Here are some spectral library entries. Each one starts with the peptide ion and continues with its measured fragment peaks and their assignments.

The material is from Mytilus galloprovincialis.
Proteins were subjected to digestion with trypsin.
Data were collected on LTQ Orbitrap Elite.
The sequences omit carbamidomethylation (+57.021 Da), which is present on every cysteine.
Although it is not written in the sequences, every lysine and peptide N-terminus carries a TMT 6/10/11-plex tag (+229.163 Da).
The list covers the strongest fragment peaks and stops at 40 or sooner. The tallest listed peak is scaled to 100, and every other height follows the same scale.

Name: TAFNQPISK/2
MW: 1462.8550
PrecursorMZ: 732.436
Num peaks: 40
120.0805 4 immonium F
173.1494 7
183.1488 3
186.1527 5
188.1594 6
230.1702 57 intact tag
243.1082 4
253.2413 76
253.2535 46
255.2480 100
255.2604 62
257.2673 31
259.2737 57
287.1915 4
303.2227 13 a1
308.1915 3
331.2175 25 b1
351.3115 5
374.2598 10 a2
376.2750 13 y1
402.2543 28 b2
463.3073 26 y2
518.3279 4
521.3275 10 a3
549.3223 19 b3
576.3912 5 y3
635.3715 10 a4
663.3655 28 b4
673.4434 44 y4
680.3919 13
763.4291 16 a5
784.4757 7 y5-NH3
791.4244 23 b5
801.4998 4 y5
915.5425 5 y6
1133.6497 3 y8
1288.7007 3
1305.7386 4
1308.7405 7
1463.8564 8 p
How sure: near certain, 99%

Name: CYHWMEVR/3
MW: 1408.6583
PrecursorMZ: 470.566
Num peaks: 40
110.0725 100 immonium H
116.0721 4
120.0820 6
132.0824 7
136.0775 22 immonium Y
158.0942 12 y1-NH3
159.0939 74 immonium W
170.0622 10
173.1517 4
175.1212 28 y1
201.1263 6
230.1733 32 intact tag
233.0984 8 int ME-CO
248.1838 16
253.2448 26
253.2576 28
255.2515 45
255.2645 40
257.1642 11 y2-NH3
259.2652 19
259.2778 21
261.0936 14 int ME
261.2719 25
274.1909 32 y2
290.1356 10 int WM-CO
318.1307 5 int WM
362.2107 39 a1
368.1972 5
390.2062 83 b1
403.2349 9 y3
444.2924 5
444.8208 5
462.2603 4
525.2761 36 a2
534.2773 33 y4
553.2711 36 b2
662.3367 46 a3
690.3325 19 b3
720.3586 30 y5
946.5896 5
How sure: very likely, 90%

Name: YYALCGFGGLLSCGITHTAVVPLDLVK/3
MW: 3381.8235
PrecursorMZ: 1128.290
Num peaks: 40
110.0719 36 immonium H
120.0815 10 immonium F
211.1201 8 int TH-CO
218.0601 6 int CG
230.1716 62 intact tag
239.1156 25 int TH
253.2429 38
253.2556 38
255.2502 43
255.2624 33
259.2632 32
259.2757 34
305.0928 6 int SCG
326.1729 26 int PLD
365.2403 13 a1
376.2780 37 y1
393.2358 31 b1
409.2213 7 int GITH
439.2574 8 int PLDL
475.3469 23 y2
528.3040 8 a2
556.2995 35 b2
588.4316 33 y3
599.3412 8 a3
627.3381 47 b3
703.4599 18 y4
740.4227 33 b4
872.4543 6 a5
900.4550 30 b5
913.5970 100 y6
957.4733 37 b6
1012.6638 18 y7
1076.5430 14 a7
1104.5425 26 b7
1161.5641 13 b8
1182.7612 11
1218.5881 62 b9
1303.6674 6
1331.6749 22 b10
1444.7419 20
How sure: near certain, 99%

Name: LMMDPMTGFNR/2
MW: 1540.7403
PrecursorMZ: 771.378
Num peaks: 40
120.0804 18 immonium F
158.0923 4 y1-NH3
173.1494 4
175.1186 21 y1
201.1053 6
229.1006 8
230.1699 68 intact tag
251.2469 40
253.2540 47
255.1089 5
255.2480 42
255.2602 38
257.2547 44
259.2616 34
259.2743 28
261.2682 46
272.1349 9 y2-NH3
315.2588 22 a1
330.1476 5 int PMT
343.2537 31 b1
371.2975 6
375.3110 7
387.1686 4 int PMTG
446.2988 6 a2
456.3381 10
474.2941 17 b2
493.2504 5 y4
506.2419 5
584.3959 8
594.2979 4 y5
605.3340 8 b3
648.3770 4
720.3614 47 b4
778.3628 9
804.3800 4 y7-H2O
805.3657 14 y7-NH3
822.3916 100 y7
837.4315 5
1383.6232 5
1386.6239 5
How sure: near certain, 99%

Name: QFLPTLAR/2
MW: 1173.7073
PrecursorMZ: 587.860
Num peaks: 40
120.0805 11 immonium F
159.0917 6
173.1492 6
175.1189 29 y1
181.0968 6
186.1528 8
188.1594 10
229.1298 8 y2-NH3
230.1699 100 intact tag
248.1798 8
253.2411 74
253.2540 89
255.2480 83
255.2603 74
257.2546 53
259.2617 50
259.2737 45
261.2683 87
312.1907 6
315.1772 10
315.2592 8
330.2335 12 a1
343.2532 10
358.2281 21 b1
365.2371 6
376.2741 9
397.2065 10
477.2999 5 a2
490.3177 5
505.2971 34 b2
540.3092 13 y5-NH3
557.3388 13 y5
559.4293 5
571.3643 7
618.3815 30 b3
670.4297 12 y6
816.4809 13 b5
1016.5864 11
1017.5864 15
1019.5944 19
How sure: near certain, 98%